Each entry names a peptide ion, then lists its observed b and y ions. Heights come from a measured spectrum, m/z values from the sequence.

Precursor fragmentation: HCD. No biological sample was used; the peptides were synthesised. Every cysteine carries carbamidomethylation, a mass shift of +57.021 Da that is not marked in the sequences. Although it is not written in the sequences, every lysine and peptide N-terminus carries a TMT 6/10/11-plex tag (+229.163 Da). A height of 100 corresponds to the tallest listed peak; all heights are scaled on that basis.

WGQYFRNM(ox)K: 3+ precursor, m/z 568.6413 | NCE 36
262.159, 2 "y2^2"; 376.276, 54 "y1"; 416.250, 28 "b1"; 473.271, 16 "b2"; 523.311, 31 "y2"; 534.285, 44 "b6^2"; 552.297, 2 "y6^2"; 591.306, 18 "b7^2"; 601.330, 100 "b3"; 616.326, 3 "y7^2"
637.354, 13 "y3"; 644.837, 18 "y8^2"; 664.824, 3 "b8^2"; 764.393, 82 "b4"; 911.461, 25 "b5"; 1067.562, 8 "b6"

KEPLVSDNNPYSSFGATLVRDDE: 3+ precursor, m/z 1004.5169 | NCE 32
358.739, 15 "b2^2"; 407.265, 2 "b3^2"; 463.807, 17 "b4^2"; 513.342, 22 "b5^2"; 534.215, 8 "y4"; 556.858, 9 "b6^2"; 587.428, 5 "b1"; 614.371, 44 "b7^2"; 633.284, 7 "y5"; 671.393, 34 "b8^2"
716.471, 8 "b2"; 728.414, 100 "b9^2"; 746.368, 5 "y6"; 776.940, 14 "b10^2"; 778.865, 14 "y14^2"; 847.416, 10 "y7"; 858.472, 16 "b11^2"; 901.988, 10 "b12^2"; 918.453, 8 "y8"; 926.608, 4 "b4"
945.504, 4 "b13^2"; 975.474, 28 "y9"; 1019.038, 3 "b14^2"; 1025.676, 8 "b5"; 1047.549, 4 "b15^2"; 1083.068, 4 "b16^2"; 1112.708, 3 "b6"; 1122.543, 14 "y10"; 1209.575, 18 "y11"; 1227.735, 5 "b7"
1296.607, 26 "y12"; 1341.778, 5 "b8"; 1455.821, 11 "b9"; 1459.670, 6 "y13"; 1556.723, 15 "y14"; 1784.809, 2 "y16"

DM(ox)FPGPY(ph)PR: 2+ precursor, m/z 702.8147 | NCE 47
175.119, 27 "y1"; 272.172, 36 "y2"; 345.197, 100 "b1"; 383.668, 2 "y6^2"; 492.233, 13 "b2"; 515.201, 1 "y3"; 612.254, 16 "y4"; 639.301, 7 "b3"; 669.276, 23 "y5"; 766.328, 30 "y6"
793.375, 5 "b5"

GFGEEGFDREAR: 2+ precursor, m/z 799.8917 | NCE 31
175.119, 43 "y1"; 246.156, 69 "y2"; 287.192, 9 "b1"; 375.199, 27 "y3"; 434.260, 9 "b2"; 490.233, 3 "y8^2"; 491.282, 5 "b3"; 531.300, 81 "y4"; 583.265, 3 "y10^2"; 612.796, 5 "b9^2"
620.324, 29 "b4"; 646.327, 2 "y5"; 656.799, 5 "y11^2"; 677.317, 8 "b10^2"; 712.836, 45 "b11^2"; 749.367, 44 "b5"; 806.388, 5 "b6"; 850.417, 22 "y7"; 953.457, 8 "b7"; 979.459, 15 "y8"
1068.484, 100 "b8"; 1224.585, 7 "b9"; 1353.627, 29 "b10"; 1424.664, 23 "b11"

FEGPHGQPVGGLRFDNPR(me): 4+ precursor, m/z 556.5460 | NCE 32
189.135, 3 "y1"; 286.187, 3 "y2"; 399.211, 39 "b5^2"; 400.230, 16 "y3"; 414.563, 4 "y11^3"; 427.722, 28 "b6^2"; 491.751, 49 "b7^2"; 506.281, 14 "b2"; 515.257, 2 "y4"; 521.286, 2 "b13^3"
521.943, 6 "y14^3"; 523.281, 9 "y9^2"; 540.277, 1 "b8^2"; 554.294, 2 "y15^3"; 563.303, 46 "b3"; 572.815, 7 "y10^2"; 573.301, 17 "y16^3"; 589.811, 2 "b9^2"; 608.651, 7 "b15^3"; 616.315, 2 "y17^3"
621.341, 100 "y11^2"; 646.666, 3 "b16^3"; 646.833, 3 "b11^2"; 660.355, 8 "b4"; 662.326, 3 "y5"; 685.370, 12 "y12^2"; 703.375, 1 "b12^2"; 713.881, 52 "y13^2"; 782.411, 9 "y14^2"; 797.414, 2 "b5"
854.436, 2 "b6"; 982.494, 2 "b7"

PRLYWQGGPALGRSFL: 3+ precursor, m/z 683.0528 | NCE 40
132.102, 13 "y1"; 242.166, 42 "b2^2"; 279.170, 14 "y2"; 298.708, 11 "b3^2"; 380.239, 32 "b4^2"; 430.753, 12 "y8^2"; 473.279, 32 "b5^2"; 483.324, 12 "b2"; 522.303, 10 "y4"; 537.308, 55 "b6^2"
565.819, 46 "b7^2"; 594.330, 100 "b8^2"; 596.408, 10 "b3"; 642.856, 24 "b9^2"; 678.375, 75 "b10^2"; 692.409, 53 "y6"; 734.917, 13 "b11^2"; 759.471, 42 "b4"; 763.446, 71 "y7"; 860.499, 53 "y8"
917.520, 57 "y9"; 974.542, 95 "y10"; 1102.600, 28 "y11"; 1130.631, 7 "b7"; 1187.652, 24 "b8"; 1288.680, 9 "y12"; 1355.742, 6 "b10"; 1451.743, 12 "y13"

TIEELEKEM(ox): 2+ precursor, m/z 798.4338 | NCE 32
166.053, 5 "y1"; 331.218, 51 "b1"; 444.302, 29 "b2"; 573.345, 43 "b3"; 651.389, 50 "b7^2"; 652.354, 15 "y3"; 715.911, 100 "b8^2"; 781.396, 11 "y4"; 815.471, 34 "b5"; 894.480, 10 "y5"
944.514, 58 "b6"; 1023.523, 9 "y6"; 1152.566, 12 "y7"; 1265.650, 9 "y8"

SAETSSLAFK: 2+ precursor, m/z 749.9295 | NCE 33
317.202, 61 "b1"; 376.276, 100 "y1"; 388.239, 42 "b2"; 517.282, 81 "b3"; 523.344, 75 "y2"; 594.381, 68 "y3"; 618.330, 35 "b4"; 705.362, 26 "b5"; 707.465, 24 "y4"; 792.394, 43 "b6"
794.497, 26 "y5"; 881.529, 27 "y6"; 905.478, 36 "b7"; 976.515, 50 "b8"; 982.577, 29 "y7"; 1111.620, 13 "y8"; 1123.583, 19 "b9"; 1182.657, 14 "y9"

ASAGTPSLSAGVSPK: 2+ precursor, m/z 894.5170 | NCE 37
301.207, 24 "b1"; 376.276, 26 "y1"; 388.239, 26 "b2"; 459.276, 20 "b3"; 473.328, 100 "y2"; 516.298, 33 "b4"; 560.361, 52 "y3"; 617.346, 58 "b5"; 659.429, 6 "y4"; 716.450, 21 "y5"
787.488, 13 "y6"; 801.430, 16 "b7"; 874.520, 20 "y7"; 914.514, 13 "b8"; 987.604, 5 "y8"; 1001.547, 13 "b9"; 1072.584, 8 "b10"; 1074.636, 4 "y9"; 1129.605, 18 "b11"; 1171.688, 29 "y10"
1228.673, 13 "b12"; 1272.736, 3 "y11"; 1315.706, 11 "b13"; 1329.758, 5 "y12"; 1400.795, 2 "y13"; 1487.827, 4 "y14"

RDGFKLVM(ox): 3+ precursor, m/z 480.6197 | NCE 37
166.053, 57 "y1"; 193.639, 15 "b1^2"; 251.153, 74 "b2^2"; 265.122, 21 "y2"; 279.664, 15 "b3^2"; 353.198, 10 "b4^2"; 386.271, 13 "b1"; 501.298, 23 "b2"; 531.827, 77 "b5^2"; 588.369, 100 "b6^2"
637.903, 33 "b7^2"; 705.388, 28 "b4"

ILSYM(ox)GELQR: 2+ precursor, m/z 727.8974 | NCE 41
175.119, 93 "y1"; 303.178, 12 "y2"; 343.254, 100 "b1"; 416.262, 32 "y3"; 456.338, 60 "b2"; 543.370, 64 "b3"; 545.304, 7 "y4"; 602.326, 26 "y5"; 706.434, 36 "b4"; 853.469, 3 "b5"
910.491, 3 "b6"; 1039.533, 3 "b7"